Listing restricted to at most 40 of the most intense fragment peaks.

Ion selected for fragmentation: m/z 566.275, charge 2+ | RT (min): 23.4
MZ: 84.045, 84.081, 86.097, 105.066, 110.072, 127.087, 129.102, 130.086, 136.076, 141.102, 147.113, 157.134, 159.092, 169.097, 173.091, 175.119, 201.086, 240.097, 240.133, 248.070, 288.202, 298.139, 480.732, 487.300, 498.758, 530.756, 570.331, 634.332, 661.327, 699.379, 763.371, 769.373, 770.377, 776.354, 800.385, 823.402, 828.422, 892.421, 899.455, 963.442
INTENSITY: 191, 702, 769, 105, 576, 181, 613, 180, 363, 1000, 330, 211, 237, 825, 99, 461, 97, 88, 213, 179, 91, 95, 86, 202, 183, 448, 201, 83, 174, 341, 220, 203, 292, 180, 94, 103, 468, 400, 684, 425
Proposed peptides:
1. APAEEM[Oxidation]AQLR [0.99]
Modified residues: oxidation on M6
Elemental formula: C46H78N14O17S
Theoretical neutral mass: 1130.5390 Da
Share of listed intensity explained: 60%
Cleavages seen: 8 of 9
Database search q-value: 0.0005
Source protein: Piwi (DPMN_150059, A0A9D4J1P3)
Location: 100-109
Protein's organism: Dreissena polymorpha
Order not fixed by the main ion series: A7-Q8
Fragment assignments: 84.045 -> imm. E-H2O | 86.097 -> imm. L/I | 141.102 -> a2 | 169.097 -> b2 | 173.091 -> internal-AE-CO | 175.119 -> y1 | 201.086 -> internal-AE | 240.133 -> b3 | 288.202 -> y2 | 298.139 -> internal-PAE | 487.300 -> y4 | 498.758 -> y9-CH4SO++ | 530.756 -> y9++ | 570.331 -> y5-CH4SO | 634.332 -> y5 | 699.379 -> y6-CH4SO | 763.371 -> y6 | 828.422 -> y7-CH4SO | 892.421 -> y7 | 899.455 -> y8-CH4SO | 963.442 -> y8

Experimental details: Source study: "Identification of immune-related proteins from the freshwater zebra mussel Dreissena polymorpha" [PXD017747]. Organism of origin: Dreissena polymorpha. The proteins underwent trypsin digestion. Analysis was carried out on Q Exactive HF.